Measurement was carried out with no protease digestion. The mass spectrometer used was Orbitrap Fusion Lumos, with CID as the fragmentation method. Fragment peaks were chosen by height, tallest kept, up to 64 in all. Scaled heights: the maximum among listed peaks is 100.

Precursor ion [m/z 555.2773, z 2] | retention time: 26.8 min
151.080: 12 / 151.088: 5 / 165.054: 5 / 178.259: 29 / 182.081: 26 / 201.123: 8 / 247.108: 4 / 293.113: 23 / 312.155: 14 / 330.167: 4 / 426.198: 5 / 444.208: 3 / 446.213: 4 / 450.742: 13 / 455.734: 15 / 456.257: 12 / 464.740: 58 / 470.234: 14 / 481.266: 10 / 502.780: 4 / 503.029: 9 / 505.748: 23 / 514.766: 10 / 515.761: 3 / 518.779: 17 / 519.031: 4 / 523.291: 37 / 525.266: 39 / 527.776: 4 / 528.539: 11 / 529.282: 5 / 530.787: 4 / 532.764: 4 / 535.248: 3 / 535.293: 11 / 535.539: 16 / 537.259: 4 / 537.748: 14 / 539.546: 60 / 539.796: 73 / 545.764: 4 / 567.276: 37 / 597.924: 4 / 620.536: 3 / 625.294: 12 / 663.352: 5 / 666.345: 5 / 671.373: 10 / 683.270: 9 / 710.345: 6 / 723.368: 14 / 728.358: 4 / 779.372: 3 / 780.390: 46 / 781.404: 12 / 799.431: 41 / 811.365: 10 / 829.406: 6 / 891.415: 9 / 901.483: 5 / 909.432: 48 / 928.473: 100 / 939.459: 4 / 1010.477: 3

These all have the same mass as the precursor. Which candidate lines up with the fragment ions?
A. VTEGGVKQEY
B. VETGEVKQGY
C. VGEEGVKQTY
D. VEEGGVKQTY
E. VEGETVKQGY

The answer is A, VTEGGVKQEY. b and y ions matched: 15 for A, 8 for B, 5 for C, 5 for D and 5 for E.

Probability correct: 0.99
Ion assignments: 182.081 y1; 201.123 b2; 293.113 y2-18; 312.155 b3-18; 330.167 b3; 426.198 b5-18; 444.208 b5; 446.213 y8-18^2; 455.734 b9-18^2; 464.740 b9^2; 505.748 y9^2; 525.266 b6-18; 567.276 y4; 666.345 y5; 671.373 b7; 723.368 y6; 780.390 y7; 799.431 b8; 891.415 y8-18; 909.432 y8; 928.473 b9; 1010.477 y9